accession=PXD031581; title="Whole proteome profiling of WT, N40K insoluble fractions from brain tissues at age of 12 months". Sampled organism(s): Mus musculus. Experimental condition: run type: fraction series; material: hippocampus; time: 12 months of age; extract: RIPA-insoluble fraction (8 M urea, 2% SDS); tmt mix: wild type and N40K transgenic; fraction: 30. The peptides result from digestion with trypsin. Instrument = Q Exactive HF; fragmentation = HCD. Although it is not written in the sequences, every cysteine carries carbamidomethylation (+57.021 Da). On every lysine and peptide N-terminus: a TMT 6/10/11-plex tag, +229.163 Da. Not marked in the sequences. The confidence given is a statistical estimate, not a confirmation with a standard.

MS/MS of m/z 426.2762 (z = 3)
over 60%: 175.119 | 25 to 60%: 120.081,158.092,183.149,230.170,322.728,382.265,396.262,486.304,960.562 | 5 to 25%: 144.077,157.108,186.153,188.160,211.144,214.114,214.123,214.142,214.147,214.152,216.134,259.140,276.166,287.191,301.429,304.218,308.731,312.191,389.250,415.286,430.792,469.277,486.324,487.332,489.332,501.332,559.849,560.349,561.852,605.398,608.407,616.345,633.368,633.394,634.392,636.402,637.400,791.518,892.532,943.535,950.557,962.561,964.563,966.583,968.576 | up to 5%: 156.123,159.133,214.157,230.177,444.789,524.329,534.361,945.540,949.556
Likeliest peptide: GKFPITR
Match confidence: 0.99
Modified residues: only the fixed ones | Chemical formula: C54[13C]8H103N13[15N]2O13 | Precursor error: -0.1 ppm | Explained intensity: 54% | Bond coverage: 6 of 6 | Source protein: Disks large-associated protein 2 (Dlgap2, Q8BJ42) | Position in protein: 1003-1009 | Species: Mus musculus | Neutral mass: 1275.807 Da | Order taken from the database: none
Ion assignments:
ion	m/z
imm. F	120.081
y1-H2O	157.108
y1-NH3	158.092
y1	175.119
internal PI-CO	183.149
internal PI	211.144
cleaved tag	230.170
y2-NH3	259.140
y2	276.166
b1	287.191
internal PIT	312.191
b2²⁺	322.728
y3	389.250
b3²⁺	396.262
b4²⁺	444.789
y4-NH3	469.277
y4	486.304
b5²⁺	501.332
y5-NH3	616.345
y5	633.368
b3	791.518